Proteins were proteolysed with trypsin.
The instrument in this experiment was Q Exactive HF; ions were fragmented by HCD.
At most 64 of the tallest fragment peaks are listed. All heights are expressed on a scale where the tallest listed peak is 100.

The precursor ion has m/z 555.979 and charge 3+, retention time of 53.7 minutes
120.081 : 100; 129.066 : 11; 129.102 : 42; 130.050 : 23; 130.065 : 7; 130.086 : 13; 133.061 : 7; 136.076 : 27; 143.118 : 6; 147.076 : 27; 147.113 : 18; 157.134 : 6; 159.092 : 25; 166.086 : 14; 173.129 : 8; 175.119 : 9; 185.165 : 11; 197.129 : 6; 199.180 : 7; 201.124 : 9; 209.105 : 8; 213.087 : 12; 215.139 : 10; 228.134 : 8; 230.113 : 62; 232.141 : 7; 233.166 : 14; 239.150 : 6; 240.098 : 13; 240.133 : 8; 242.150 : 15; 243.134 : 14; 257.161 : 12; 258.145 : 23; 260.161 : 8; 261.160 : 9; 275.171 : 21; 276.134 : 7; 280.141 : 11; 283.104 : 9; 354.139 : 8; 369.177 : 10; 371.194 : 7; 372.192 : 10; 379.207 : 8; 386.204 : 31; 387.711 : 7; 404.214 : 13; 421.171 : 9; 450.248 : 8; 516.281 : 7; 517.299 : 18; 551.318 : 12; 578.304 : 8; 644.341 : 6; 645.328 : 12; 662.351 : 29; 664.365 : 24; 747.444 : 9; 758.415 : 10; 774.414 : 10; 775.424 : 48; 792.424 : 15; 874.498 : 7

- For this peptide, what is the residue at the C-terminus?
  It is lysine (K).

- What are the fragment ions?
  120.081 Imm-F; 129.102 y1-H2O+; 130.086 y1-NH3+; 136.076 Imm-Y; 147.113 y1+; 215.139 int(IE-CO); 228.134 int(VQ); 233.166 int(FI-CO); 242.150 int(QL); 243.134 int(IE); 257.161 y2-H2O+; 258.145 y2-NH3+; 261.160 int(FI); 275.171 y2+; 276.134 int(QF); 371.194 int(EQL); 386.204 y3-H2O+; 387.711 y6-H2O++; 404.214 y3+; 421.171 int(YEQ); 516.281 b4-H2O+; 517.299 y4+; 644.341 b5-H2O+; 645.328 b5-NH3+; 662.351 b5+; 664.365 y5+; 758.415 b6-NH3+; 774.414 y6-H2O+; 792.424 y6+; 874.498 b7+

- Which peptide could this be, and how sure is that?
  KLYEQLVQFIEQK, confident

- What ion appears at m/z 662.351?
  The signal at m/z 662.351 corresponds to b5+, namely the first 5 residues (KLYEQ), charge 1+.

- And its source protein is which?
  Acyl-CoA dehydrogenase family member 10 (Acad10, Q8K370), residues 665 to 677 (not unique: other genes encoding it, 1).

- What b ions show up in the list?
  b5 and b7.

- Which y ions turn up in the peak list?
  y1, y2, y3, y4, y5 and y6.